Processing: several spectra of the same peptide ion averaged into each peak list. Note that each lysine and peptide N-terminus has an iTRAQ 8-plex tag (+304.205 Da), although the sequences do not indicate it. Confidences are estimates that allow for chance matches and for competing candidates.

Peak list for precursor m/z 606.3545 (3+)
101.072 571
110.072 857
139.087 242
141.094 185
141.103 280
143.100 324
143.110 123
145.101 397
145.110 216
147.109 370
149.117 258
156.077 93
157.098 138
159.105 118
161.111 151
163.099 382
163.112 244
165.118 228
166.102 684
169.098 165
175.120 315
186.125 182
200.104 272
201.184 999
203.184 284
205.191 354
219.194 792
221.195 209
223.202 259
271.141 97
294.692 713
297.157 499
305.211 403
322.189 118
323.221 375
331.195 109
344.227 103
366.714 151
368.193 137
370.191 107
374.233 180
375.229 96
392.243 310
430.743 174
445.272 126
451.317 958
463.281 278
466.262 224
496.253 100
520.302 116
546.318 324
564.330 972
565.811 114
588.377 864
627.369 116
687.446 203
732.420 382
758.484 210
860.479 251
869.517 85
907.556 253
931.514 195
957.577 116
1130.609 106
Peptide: SATPAQAQAVHK
ID confidence: 0.99
Modified residues: only the fixed ones
Chemical formula: C65[13C]14H133N23[15N]2O23
Monoisotopic mass: 1816.0417 Da
Matched intensity: 47%
Cleavages seen: 10 of 11
Protein's organism: Escherichia coli
Peak annotations: {"101.072": "imm. Q", "110.072": "imm. H", "271.141": "int. AQA", "294.692": "y2++", "297.157": "int. PAQ", "305.211": "tag ion", "344.227": "y3++", "368.193": "int. PAQA", "392.243": "b1", "445.272": "b2-H2O", "451.317": "y1", "463.281": "b2", "496.253": "int. PAQAQ", "546.318": "b3-H2O", "564.330": "b3", "588.377": "y2", "627.369": "y9++", "687.446": "y3", "732.420": "b5", "758.484": "y4", "860.479": "b6", "869.517": "y5-NH3", "931.514": "b7", "957.577": "y6", "1130.609": "b9"}

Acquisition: Sample organism: Escherichia coli. Fragmentation type: HCD.